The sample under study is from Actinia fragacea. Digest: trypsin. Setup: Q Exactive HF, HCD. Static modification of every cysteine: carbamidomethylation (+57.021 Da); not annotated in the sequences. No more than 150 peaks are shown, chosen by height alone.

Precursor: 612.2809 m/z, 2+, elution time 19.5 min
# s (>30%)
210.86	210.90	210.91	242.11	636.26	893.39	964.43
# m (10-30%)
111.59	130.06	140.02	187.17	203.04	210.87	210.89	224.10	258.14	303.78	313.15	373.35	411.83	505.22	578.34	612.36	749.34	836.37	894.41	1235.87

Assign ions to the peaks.
y4+ 505.22 | y5+ 636.26 | y6+ 749.34 | y7+ 836.37 | y8+ 893.39 | y9+ 964.43 | y2-H2O+ 258.14 | b3-H2O+ 242.11 | b4-H2O+ 313.15

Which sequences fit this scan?
1) ASTAGSLMNDEK, probability 99%

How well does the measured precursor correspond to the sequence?
Calculation gives m/z 612.2823, hence an error of -2.2 ppm.

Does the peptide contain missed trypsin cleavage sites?
None present.